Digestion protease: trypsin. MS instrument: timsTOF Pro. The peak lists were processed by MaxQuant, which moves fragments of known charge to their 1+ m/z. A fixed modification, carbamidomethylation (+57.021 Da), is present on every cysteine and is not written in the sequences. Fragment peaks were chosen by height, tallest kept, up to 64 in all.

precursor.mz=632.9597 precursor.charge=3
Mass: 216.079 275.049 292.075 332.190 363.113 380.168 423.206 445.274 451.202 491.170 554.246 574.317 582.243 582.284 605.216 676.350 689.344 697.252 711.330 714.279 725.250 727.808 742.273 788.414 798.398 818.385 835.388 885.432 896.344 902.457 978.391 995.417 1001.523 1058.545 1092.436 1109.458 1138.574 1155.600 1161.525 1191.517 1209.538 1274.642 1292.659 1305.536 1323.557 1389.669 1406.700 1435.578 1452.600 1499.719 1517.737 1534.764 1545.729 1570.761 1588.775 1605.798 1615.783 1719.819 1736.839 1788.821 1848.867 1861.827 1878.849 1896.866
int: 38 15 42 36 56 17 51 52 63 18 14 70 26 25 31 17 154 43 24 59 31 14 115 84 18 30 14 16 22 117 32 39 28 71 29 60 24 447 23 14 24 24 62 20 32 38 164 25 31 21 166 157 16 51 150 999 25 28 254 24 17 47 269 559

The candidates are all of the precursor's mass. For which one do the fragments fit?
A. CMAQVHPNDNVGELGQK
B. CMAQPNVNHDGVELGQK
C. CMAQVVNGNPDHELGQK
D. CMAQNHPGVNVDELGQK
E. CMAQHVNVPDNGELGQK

CMAQNHPGVNVDELGQK, choice D. Matching the b and y ions to the spectrum gives 12 for A, 12 for B, 12 for C, 24 for D and 12 for E.

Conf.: 99%
Peak labels: 292.075 b(2) | 332.190 y(3) | 363.113 b(3) | 380.168 internal QNH | 445.274 y(4) | 451.202 internal AQNH | 491.170 b(4) | 574.317 y(5) | 582.284 internal PGVNVD | 605.216 b(5) | 689.344 y(6) | 714.279 a(6) | 725.250 b(6)-NH3 | 742.273 b(6) | 788.414 y(7) | 885.432 y(8)-NH3 | 896.344 b(8) | 902.457 y(8) | 978.391 b(9)-NH3 | 995.417 b(9) | 1001.523 y(9) | 1058.545 y(10) | 1092.436 b(10)-NH3 | 1109.458 b(10) | 1138.574 y(11)-NH3 | 1155.600 y(11) | 1274.642 y(12)-H2O | 1292.659 y(12) | 1305.536 b(12)-H2O | 1323.557 b(12) | 1389.669 y(13)-NH3 | 1406.700 y(13) | 1435.578 b(13)-NH3 | 1452.600 b(13) | 1517.737 y(14)-NH3 | 1534.764 y(14) | 1588.775 y(15)-NH3 | 1605.798 y(15) | 1719.819 y(16)-NH3 | 1736.839 y(16) | 1896.866 prec